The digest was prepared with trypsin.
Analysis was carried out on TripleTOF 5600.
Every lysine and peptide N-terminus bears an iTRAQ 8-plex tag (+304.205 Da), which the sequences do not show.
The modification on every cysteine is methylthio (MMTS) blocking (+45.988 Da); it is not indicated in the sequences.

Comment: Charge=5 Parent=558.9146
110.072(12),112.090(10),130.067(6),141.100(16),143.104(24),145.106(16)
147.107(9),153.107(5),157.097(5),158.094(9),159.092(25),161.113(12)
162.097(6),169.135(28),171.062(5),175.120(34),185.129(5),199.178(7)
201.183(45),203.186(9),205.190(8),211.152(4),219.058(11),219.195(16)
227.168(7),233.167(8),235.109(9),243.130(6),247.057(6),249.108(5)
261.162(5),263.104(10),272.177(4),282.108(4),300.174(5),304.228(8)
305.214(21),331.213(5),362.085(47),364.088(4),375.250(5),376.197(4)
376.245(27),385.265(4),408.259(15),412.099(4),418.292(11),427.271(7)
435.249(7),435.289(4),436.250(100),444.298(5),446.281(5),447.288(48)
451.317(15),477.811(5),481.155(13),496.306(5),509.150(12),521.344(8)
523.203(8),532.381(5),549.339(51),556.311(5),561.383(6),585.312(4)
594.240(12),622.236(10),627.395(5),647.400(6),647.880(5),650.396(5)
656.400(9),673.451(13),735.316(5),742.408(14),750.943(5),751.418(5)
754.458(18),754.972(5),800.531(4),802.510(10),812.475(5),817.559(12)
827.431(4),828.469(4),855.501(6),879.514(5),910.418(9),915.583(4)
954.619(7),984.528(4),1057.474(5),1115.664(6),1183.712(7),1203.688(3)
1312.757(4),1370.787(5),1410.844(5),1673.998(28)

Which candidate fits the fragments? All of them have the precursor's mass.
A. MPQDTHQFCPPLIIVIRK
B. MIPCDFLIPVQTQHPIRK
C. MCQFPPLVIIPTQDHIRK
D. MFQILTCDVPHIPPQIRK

Candidate B, MIPCDFLIPVQTQHPIRK.

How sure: 99%
Annotated peaks: 436.250 (b1) | 549.339 (b2) | 362.085 (internal PCD) | 305.214 (whole tag) | 754.458 (y10 2+) | 408.259 (a1) | 451.317 (y1) | 110.072 (imm H) | 509.150 (internal PCDF) | 817.559 (y4) | 622.236 (internal PCDFL) | 910.418 (b5) | 656.400 (y8 2+) | 521.344 (a2) | 1183.712 (y7) | 954.619 (y5) | 647.400 (y8-H2O 2+) | 1410.844 (y9) | 1057.474 (b6) | 477.811 (y5 2+) | 647.880 (y8-NH3 2+) | 412.099 (internal CDF) | 800.531 (y4-NH3)